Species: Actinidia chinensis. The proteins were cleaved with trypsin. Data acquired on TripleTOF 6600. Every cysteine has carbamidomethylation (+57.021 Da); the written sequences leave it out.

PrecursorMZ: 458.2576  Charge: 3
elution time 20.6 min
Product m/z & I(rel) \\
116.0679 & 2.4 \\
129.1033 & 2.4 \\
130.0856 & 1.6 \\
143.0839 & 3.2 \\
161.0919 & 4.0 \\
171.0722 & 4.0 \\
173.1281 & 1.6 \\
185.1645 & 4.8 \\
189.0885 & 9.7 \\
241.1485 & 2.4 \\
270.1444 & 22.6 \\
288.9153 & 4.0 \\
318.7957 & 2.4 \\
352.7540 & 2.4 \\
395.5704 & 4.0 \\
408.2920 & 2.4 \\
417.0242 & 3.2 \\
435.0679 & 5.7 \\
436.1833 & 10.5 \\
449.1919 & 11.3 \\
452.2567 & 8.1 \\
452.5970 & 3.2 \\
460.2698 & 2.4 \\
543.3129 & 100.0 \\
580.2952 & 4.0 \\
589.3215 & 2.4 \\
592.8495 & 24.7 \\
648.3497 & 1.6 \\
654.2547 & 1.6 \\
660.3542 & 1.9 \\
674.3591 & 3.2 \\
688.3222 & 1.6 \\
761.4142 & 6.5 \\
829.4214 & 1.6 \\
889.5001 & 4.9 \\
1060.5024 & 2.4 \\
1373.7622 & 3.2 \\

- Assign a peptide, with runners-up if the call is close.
  STVPVKTAEAIEK
Confidence in the match: 90%

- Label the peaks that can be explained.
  {"543.3129": "y10 2+", "592.8495": "y11 2+", "270.1444": "b3-H2O", "189.0885": "b2", "452.2567": "parent-H2O 3+", "761.4142": "y7", "889.5001": "y8", "161.0919": "a2", "395.5704": "y11 3+", "129.1033": "y1-H2O", "460.2698": "y4", "589.3215": "y5", "660.3542": "y6", "130.0856": "y1-NH3"}